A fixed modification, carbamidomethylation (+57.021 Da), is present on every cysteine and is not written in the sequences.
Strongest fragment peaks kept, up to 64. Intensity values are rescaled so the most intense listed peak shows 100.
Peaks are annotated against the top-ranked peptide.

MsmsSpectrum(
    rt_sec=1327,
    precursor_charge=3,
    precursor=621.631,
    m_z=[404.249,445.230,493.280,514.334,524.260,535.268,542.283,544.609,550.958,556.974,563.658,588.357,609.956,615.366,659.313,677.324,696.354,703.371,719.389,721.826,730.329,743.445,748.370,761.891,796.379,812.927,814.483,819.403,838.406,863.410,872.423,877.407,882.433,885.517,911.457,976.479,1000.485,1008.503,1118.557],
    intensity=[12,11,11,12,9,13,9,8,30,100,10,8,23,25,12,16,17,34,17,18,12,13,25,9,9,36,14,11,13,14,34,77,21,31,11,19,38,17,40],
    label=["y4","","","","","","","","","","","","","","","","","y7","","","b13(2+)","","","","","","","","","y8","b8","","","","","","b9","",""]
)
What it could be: {"EILHIQGGQCGNQIGSK plus an aluminium ion in place of three protons (+23.958 Da), site not determined": "40%"}
Precursor neutral mass: 1861.871 Da

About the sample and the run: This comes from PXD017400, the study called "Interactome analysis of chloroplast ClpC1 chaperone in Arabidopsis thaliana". The biological material was derived from Arabidopsis thaliana. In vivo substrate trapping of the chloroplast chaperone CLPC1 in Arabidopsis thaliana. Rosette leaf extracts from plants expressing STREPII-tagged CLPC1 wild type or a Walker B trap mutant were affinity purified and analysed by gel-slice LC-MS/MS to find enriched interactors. The sample: material: rosette leaf, StrepTactin affinity eluate. The protease used was trypsin. Spectra were acquired on Q Exactive.